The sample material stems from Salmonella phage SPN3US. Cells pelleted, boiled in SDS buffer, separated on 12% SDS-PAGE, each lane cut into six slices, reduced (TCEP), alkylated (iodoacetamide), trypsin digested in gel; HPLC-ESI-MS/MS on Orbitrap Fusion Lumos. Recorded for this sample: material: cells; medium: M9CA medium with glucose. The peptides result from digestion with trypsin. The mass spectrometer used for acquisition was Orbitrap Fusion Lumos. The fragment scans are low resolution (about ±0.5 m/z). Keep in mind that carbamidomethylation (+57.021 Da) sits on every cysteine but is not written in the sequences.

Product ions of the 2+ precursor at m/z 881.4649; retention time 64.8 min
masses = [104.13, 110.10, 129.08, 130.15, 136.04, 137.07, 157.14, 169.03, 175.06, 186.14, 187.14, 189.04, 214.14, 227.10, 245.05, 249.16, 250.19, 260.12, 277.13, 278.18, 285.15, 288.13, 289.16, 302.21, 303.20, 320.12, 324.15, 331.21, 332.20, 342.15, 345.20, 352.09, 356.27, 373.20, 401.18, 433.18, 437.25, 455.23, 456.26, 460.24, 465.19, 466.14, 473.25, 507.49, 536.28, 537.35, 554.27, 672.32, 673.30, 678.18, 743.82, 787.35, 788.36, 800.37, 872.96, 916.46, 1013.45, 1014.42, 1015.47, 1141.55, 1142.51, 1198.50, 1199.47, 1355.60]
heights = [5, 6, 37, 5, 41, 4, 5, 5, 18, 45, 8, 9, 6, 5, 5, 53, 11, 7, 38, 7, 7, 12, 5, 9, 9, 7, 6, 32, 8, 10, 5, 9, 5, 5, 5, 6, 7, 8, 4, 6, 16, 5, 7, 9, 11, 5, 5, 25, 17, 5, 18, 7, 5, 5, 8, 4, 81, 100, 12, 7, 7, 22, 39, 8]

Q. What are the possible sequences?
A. YLMGVGKPEDLVEGVR (prob. 99%)

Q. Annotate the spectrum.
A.
| m/z | ion |
|---|---|
| 175.06 | y1 |
| 331.21 | y3 |
| 460.24 | y4 |
| 672.32 | y6 |
| 787.35 | y7 |
| 916.46 | y8 |
| 1013.45 | y9 |
| 507.49 | y9 2+ |
| 1141.55 | y10 |
| 1198.50 | y11 |
| 743.82 | y14 2+ |
| 277.13 | b2 |
| 465.19 | b4 |
| 157.14 | y1-H2O |
| 260.12 | b2-NH3 |
| 249.16 | a2 |
| 437.25 | a4 |
| 536.28 | a5 |
| 104.13 | immonium M |
| 466.14 | b4 M+1 |

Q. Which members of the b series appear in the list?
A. b2 and b4.

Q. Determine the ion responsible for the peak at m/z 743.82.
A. That peak, m/z 743.82, is y14 2+: the last 14 residues (MGVGKPEDLVEGVR), charge 2+.